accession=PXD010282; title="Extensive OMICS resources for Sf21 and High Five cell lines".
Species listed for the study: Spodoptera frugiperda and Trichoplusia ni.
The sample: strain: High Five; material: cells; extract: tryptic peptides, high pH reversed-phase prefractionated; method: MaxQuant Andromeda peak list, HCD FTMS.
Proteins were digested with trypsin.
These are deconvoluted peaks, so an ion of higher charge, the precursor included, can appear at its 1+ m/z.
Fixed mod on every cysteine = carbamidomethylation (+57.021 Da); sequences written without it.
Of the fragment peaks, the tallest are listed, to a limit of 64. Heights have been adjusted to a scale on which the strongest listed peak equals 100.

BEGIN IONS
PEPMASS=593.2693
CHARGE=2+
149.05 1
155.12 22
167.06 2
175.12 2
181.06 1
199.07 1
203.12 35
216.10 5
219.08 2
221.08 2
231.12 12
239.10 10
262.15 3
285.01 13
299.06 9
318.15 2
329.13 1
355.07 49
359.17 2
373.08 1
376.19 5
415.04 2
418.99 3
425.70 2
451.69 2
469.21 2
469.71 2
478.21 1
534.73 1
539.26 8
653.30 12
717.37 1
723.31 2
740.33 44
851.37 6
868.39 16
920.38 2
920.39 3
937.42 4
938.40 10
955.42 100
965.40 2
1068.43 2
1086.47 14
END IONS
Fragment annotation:
955.42  y8
740.33  y6
203.12  a2
868.39  y7
1086.47  y9
231.12  b2
653.30  y5
938.40  y8-NH3
539.26  y4
851.37  y7-NH3
216.10  internal-SQ
376.19  y3
937.42  y8-H2O
262.15  y2
469.71  y8-NH3++
469.21  y8-H2O++
425.70  y7-H2O++
318.15  b3
175.12  y1
723.31  y6-NH3
359.17  y3-NH3
219.08  internal-MS
534.73  y9-H2O++
478.21  y8++
Sequence: VMSQSNYNSR
Assignment confidence: secure, 99%
Alternative assignments: none
Calculated monoisotopic mass: 1184.5244 Da; Error: -0.3 ppm; Cleavages seen: 9 of 9; From protein: Uncharacterized protein LOC113505376 (LOC113505376, A0A7E5WTE1); Protein positions: 360-369; Taxon: Trichoplusia ni; Measured neutral mass: 1184.524 Da; Residues the ladder does not order: none